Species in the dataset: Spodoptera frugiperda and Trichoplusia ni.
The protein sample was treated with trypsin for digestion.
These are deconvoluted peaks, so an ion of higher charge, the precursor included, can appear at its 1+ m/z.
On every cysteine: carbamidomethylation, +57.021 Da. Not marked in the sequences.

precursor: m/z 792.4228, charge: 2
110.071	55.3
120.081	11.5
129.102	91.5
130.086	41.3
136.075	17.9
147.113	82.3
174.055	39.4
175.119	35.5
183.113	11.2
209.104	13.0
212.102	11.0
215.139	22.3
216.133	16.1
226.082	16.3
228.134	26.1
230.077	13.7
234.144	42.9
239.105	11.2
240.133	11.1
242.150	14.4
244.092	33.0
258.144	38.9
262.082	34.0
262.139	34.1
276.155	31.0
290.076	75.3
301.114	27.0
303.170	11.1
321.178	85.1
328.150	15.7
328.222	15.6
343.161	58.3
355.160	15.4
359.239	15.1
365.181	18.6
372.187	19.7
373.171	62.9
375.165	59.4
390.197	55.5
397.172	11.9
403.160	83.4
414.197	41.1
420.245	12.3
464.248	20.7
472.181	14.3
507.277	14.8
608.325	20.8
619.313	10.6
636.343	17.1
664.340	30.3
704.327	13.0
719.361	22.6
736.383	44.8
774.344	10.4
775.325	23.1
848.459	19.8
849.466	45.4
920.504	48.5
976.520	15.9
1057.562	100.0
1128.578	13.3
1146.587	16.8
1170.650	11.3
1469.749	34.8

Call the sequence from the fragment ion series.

Precursor m/z 792.4228 at 2+ works out to 1582.831 Da neutral mass.

y series, read from the C-terminus, starting from water plus a proton (19.018):
y1 147.113: +128.095 = K
y2 234.144: +87.031 = S
y3 321.178: +87.034 = S
y4 420.245: +99.067 = V
y5 507.277: +87.032 = S
y6 608.325: +101.048 = T
y7 736.383: +128.058 = Q
y8 849.466: +113.083 = L/I
y9 920.504: +71.038 = A
y10 1057.562: +137.058 = H
y11 1170.650: +113.088 = L/I
The gap from the last y ion to the whole peptide (MH+) is 413.19, which corresponds to residues not identified by this step

b series from the N-terminal end, starting value H+ (1.007):
b2 228.134: +227.127 = a gap that fits A + R, or L/I + N, or Q + V (order open)
b3 343.161: +115.027 = D
b4 414.197: +71.036 = A
b6 664.340: +250.143 = a gap that fits H + L/I (order open)
b8 848.459: +184.119 = a gap that fits A + L/I (order open)
b9 976.520: +128.061 = Q

So far the sequence reads <227.127>DALHALQTSVSSK, with masses in place of the unread parts. L = Leu or Ile.

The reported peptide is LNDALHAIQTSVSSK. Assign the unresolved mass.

227.127 = LN (calculated 227.127)
Whole peptide: calculated 1582.831 Da, measured 1582.831.

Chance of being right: 99%
Labelled peaks:
ion	m/z
immonium H	110.07
y1-18	129.10
y1-17	130.09
y1	147.11
HA internal	209.10
y2-18	216.13
b2	228.13
ND internal	230.08
y2	234.14
IQ internal	242.15
NDA internal	301.11
y3-18	303.17
y3	321.18
b3	343.16
b4-17	397.17
b4	414.20
y4	420.25
y5	507.28
y6	608.33
a6	636.34
b6	664.34
y7	736.38
b8	848.46
y8	849.47
y9	920.50
b9	976.52
y10	1057.56
b11-18	1146.59
y11	1170.65